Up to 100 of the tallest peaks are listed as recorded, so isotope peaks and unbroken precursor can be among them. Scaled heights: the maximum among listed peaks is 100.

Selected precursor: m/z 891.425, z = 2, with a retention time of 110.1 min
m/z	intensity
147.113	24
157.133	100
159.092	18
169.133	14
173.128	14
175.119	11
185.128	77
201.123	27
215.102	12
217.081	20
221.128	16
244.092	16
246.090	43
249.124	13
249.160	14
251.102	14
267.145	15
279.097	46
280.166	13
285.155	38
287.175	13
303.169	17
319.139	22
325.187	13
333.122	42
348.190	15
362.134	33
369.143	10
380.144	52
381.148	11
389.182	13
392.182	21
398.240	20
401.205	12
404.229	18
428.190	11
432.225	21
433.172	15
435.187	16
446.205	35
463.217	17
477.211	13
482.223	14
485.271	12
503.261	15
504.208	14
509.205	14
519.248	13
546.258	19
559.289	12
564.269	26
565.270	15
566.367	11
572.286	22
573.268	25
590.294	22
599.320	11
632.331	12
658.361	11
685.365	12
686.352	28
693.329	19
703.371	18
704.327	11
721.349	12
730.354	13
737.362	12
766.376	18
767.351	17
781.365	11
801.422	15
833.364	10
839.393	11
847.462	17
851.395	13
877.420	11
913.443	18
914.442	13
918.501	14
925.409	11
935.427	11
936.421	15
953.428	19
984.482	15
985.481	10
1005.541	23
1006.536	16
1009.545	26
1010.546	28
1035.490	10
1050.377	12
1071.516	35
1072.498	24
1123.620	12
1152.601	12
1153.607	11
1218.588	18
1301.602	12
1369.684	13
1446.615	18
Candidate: ALYDTFSAFGNILSC[Dioxidation]K
Match confidence: 90%
Elemental formula: C80H120N18O26S | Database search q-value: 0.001
Peak annotations: 147.113 y_1, 157.133 a_2, 185.128 b_2, 285.155 int GNI, 319.139 int FGN, 348.190 b_3, 362.134 int YDT-H2O, 369.143 y_3, 380.144 int YDT, 381.148 int YDT iso1, 392.182 int LYD, 398.240 int GNIL, 432.225 int FGNI, 463.217 b_4, 482.223 y_4, 546.258 b_5-H2O, 564.269 b_5, 565.270 b_5 iso1, 693.329 b_6-H2O, 766.376 y_7, 851.395 b_8-H2O, 913.443 y_8, 914.442 y_8 iso1, 984.482 y_9, 985.481 y_9 iso1, 1071.516 y_10, 1218.588 y_11, 1301.602 y_12-H2O

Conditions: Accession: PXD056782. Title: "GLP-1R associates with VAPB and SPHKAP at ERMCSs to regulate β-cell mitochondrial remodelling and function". Source organism: Rattus norvegicus. Sample conditions: material: beta cell line (insulinoma cells); extract: anti-FLAG co-immunoprecipitate, on-bead tryptic digest. Proteolysis: trypsin. Instrument and fragmentation method: Q Exactive, HCD.